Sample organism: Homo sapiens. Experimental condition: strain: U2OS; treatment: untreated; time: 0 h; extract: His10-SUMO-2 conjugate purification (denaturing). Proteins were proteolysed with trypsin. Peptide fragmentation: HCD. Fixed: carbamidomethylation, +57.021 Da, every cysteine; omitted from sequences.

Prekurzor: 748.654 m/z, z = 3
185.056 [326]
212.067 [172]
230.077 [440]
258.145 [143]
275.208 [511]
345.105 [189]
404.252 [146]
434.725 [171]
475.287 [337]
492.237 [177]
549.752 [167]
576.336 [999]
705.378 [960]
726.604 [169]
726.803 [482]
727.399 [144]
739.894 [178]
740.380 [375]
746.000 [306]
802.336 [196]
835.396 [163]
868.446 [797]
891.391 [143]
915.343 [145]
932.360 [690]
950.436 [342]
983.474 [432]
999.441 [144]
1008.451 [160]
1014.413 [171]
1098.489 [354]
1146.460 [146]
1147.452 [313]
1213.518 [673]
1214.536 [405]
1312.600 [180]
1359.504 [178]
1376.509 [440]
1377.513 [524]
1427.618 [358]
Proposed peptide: DNDTENKDVDDDYETAEKK
Match probability: 0.99
Close rivals: n/a
PTMs: none
Formula: C90H138N24O43
Cleavages seen: 13 of 18
Protein: AT-rich interactive domain-containing protein 4A (ARID4A, P29374)
Residues the ladder does not order: D1-N2, T4-K7
Peaks accounted for:
185.056 [326] "?"
212.067 [172] "b2-H2O"
230.077 [440] "b2"
258.145 [143] "int. EK"
275.208 [511] "y2"
345.105 [189] "b3"
404.252 [146] "y3"
434.725 [171] "y7 2+"
475.287 [337] "y4"
492.237 [177] "y8 2+"
549.752 [167] "y9 2+"
576.336 [999] "y5"
705.378 [960] "y6"
726.604 [169] "?"
726.803 [482] "?"
727.399 [144] "?"
739.894 [178] "?"
740.380 [375] "?"
746.000 [306] "?"
802.336 [196] "?"
835.396 [163] "?"
868.446 [797] "y7"
891.391 [143] "y15-NH3 2+"
915.343 [145] "b8-NH3"
932.360 [690] "b8"
950.436 [342] "y16 2+"
983.474 [432] "y8"
999.441 [144] "y17-NH3 2+"
1008.451 [160] "?"
1014.413 [171] "b9-NH3"
1098.489 [354] "y9"
1146.460 [146] "b10"
1147.452 [313] "?"
1213.518 [673] "y10"
1214.536 [405] "?"
1312.600 [180] "y11"
1359.504 [178] "b12-NH3"
1376.509 [440] "b12"
1377.513 [524] "b12 13C"
1427.618 [358] "y12"